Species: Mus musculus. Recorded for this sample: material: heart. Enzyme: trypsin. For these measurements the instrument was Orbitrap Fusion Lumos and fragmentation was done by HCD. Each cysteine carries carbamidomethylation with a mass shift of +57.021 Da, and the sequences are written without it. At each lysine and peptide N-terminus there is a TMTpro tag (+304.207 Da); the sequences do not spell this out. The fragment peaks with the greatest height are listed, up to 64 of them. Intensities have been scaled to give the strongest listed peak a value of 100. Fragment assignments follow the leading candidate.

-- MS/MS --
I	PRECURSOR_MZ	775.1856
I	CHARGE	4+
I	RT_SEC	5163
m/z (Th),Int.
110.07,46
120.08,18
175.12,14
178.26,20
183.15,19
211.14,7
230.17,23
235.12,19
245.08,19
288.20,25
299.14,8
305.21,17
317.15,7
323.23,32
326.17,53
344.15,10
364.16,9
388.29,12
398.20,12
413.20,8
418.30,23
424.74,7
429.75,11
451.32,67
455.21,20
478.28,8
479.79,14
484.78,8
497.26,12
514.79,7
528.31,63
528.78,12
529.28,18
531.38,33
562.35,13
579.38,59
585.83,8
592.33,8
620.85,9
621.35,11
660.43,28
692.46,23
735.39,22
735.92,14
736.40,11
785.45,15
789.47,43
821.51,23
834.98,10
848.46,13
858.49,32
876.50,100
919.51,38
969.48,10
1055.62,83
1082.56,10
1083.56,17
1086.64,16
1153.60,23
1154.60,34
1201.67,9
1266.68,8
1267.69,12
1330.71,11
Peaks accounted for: 110.07 is imm H; 183.15 is internal PI-CO; 211.14 is internal PI; 235.12 is internal PH; 245.08 is internal DE; 299.14 is internal TNT-H2O; 305.21 is cleaved tag; 317.15 is internal TNT; 326.17 is internal PID; 344.15 is internal DEV; 364.16 is internal PHE; 413.20 is internal SPID; 418.30 is b1; 451.32 is y1; 455.21 is internal PIDE; 479.79 is y5++; 528.31 is y6++; 531.38 is b2; 562.35 is y2-NH3; 579.38 is y2; 660.43 is b3; 692.46 is y3; 735.92 is y10++; 785.45 is y11++; 789.47 is b4; 821.51 is y4; 834.98 is y12++; 858.49 is b5-H2O; 876.50 is b5; 1055.62 is y6; 1086.64 is b7; 1201.67 is b8; 1330.71 is b9
Call: LIEESPIDEVVVTNTVPHELQK
Probability correct: 99%
Not ruled out: nothing close
Molecular formula: C126[13C]14H231N29[15N]4O44 | Calculated mass: 3096.7204 Da | Precursor error: -2.3 ppm | Intensity explained: 66% | Bond coverage: 17 of 21 | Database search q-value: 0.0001 | Organism: Mus musculus | Precursor neutral mass: 3096.713 Da
Likely interfering peptide: TEAEIAHIALETLEGHQR (3+), giving 175.12 is y1; 497.26 is y4; 735.39 is b4; 848.46 is b5; 919.51 is b6; 969.48 is y8; 1082.56 is y9; 1153.60 is y10; 1266.68 is y11